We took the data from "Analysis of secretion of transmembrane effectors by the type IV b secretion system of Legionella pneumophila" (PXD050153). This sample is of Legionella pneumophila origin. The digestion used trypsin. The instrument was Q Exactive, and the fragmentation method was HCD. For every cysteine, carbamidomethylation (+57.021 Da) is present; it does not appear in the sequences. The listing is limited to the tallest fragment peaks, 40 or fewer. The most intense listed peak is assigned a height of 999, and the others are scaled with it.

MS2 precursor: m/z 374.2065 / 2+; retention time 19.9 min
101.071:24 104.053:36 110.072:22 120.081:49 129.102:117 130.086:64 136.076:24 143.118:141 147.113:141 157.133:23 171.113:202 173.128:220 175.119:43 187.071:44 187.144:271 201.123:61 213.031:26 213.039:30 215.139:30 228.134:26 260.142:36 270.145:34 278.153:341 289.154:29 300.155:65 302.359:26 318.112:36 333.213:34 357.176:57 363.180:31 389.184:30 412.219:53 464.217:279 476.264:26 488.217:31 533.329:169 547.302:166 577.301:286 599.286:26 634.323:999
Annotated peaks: 104.053 is M immonium, 129.102 is y1-H2O+, 130.086 is y1-NH3+, 143.118 is a2+, 147.113 is y1+, 171.113 is b2+, 228.134 is int. GAV, 289.154 is y5++, 389.184 is y3-H2O+, 577.301 is y5+, 634.323 is y6+
Rank 1: LGAVMEK 65% / LGAVEMK 10% / another sequence or form 25%
The order of two neighbouring residues is in doubt.
Measured neutral mass: 746.398 Da